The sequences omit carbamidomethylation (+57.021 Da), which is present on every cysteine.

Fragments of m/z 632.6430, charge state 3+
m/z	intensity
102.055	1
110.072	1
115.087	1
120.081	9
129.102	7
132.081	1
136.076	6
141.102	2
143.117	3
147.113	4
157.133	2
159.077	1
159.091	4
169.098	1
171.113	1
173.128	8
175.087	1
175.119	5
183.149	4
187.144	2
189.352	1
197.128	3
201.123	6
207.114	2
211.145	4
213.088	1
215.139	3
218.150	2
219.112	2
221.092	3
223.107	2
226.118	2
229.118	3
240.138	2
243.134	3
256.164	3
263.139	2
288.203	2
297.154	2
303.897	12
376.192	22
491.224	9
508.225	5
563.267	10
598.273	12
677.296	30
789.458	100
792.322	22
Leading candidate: SIADKLFDTLDWDGSGR
Match confidence: 90%
Other candidates: none found
Calculated monoisotopic mass: 1894.9061 Da
Error: +0.6 ppm
Cleavages seen: 6 of 16
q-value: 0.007
Precursor neutral mass: 1894.907 Da
Order not shown by the fragments: S1-I2, A3-L10, G14-G16
Fragment matches:
120.081  imm(F)
159.091  imm(W)
173.128  a2
175.119  y1
201.123  b2
376.192  y4
491.224  y5
677.296  y6
792.322  y7

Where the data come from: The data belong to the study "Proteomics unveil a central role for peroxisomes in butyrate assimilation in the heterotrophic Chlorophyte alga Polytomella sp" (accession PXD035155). The origin of the sample is Polytomella sp. SAG 198.80. Sample details: strain: SAG 198.80; material: cells; medium: HBP medium with butyrate (1 gC/L); time: exponential growth phase. Enzymatic digestion was performed using trypsin. The mass spectrometer used for acquisition was Q Exactive HF.